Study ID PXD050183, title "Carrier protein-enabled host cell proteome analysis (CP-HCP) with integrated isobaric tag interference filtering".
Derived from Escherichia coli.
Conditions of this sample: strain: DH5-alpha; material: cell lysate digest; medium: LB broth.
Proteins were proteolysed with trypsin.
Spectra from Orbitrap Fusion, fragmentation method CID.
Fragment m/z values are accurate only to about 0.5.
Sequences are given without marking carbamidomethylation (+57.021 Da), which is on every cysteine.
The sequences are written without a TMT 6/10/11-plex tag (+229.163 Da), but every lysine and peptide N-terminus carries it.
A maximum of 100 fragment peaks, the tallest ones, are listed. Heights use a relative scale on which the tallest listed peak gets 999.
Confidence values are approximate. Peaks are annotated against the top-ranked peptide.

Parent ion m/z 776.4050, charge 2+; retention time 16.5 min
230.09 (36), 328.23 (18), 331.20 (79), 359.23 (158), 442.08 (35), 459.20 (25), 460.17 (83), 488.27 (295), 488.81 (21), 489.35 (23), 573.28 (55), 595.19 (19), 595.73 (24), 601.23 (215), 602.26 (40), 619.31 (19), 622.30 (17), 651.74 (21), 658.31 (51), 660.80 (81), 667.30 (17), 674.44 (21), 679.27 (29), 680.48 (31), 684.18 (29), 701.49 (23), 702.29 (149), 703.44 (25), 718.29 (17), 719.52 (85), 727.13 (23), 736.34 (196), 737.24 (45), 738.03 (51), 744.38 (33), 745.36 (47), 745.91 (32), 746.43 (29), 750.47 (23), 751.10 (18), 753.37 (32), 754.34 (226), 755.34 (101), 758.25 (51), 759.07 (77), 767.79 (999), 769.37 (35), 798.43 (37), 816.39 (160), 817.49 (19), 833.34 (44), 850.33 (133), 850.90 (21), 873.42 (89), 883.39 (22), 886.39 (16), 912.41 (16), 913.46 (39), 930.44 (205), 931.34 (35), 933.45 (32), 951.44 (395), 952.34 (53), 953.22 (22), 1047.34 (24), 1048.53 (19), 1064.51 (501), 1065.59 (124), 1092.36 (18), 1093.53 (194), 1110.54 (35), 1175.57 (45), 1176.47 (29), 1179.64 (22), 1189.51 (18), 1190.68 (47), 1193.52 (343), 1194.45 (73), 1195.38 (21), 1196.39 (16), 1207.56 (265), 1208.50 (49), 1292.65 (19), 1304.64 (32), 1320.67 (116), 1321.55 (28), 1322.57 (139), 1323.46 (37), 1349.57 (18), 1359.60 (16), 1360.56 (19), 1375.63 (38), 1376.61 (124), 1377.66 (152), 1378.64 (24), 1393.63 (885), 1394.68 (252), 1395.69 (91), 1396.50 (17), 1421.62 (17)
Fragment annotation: 459.20 [y4], 622.30 [y5], 679.27 [y6], 736.34 [y7], 850.33 [y8], 951.44 [y9], 1064.51 [y10], 1193.52 [y11], 359.23 [b1], 488.27 [b2], 601.23 [b3], 702.29 [b4], 816.39 [b5], 873.42 [b6], 930.44 [b7], 1093.53 [b8], 1207.56 [b9], 1320.67 [b10], 1377.66 [b11], 833.34 [y8-NH3], 933.45 [y9-H2O], 1175.57 [y11-H2O], 798.43 [b5-H2O], 912.41 [b7-H2O], 913.46 [b7-NH3], 1189.51 [b9-H2O], 1359.60 [b11-H2O], 331.20 [a1], 460.17 [a2], 573.28 [a3], 674.44 [a4], 767.79 [precursor-H2O^2], 602.26 [b3 isotope], 703.44 [b4 isotope], 737.24 [y7 isotope], 817.49 [b5 isotope], 931.34 [b7 isotope], 952.34 [y9 isotope], 1065.59 [y10 isotope], 1194.45 [y11 isotope], 1208.50 [b9 isotope], 1321.55 [b10 isotope], 1378.64 [b11 isotope]
Sequences that fit:
  EELTNGGYNIGR - secure, 99%
Modifications: only the fixed ones | Chemical formula: C63[13C]4H107N18[15N]O23 | Precursor error: +4.0 ppm | Backbone bonds with an ion: 11 of 11 | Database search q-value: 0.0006 | Protein's organism: Escherichia coli | Precursor neutral mass: 1550.795 Da | Stretches of unproven order: none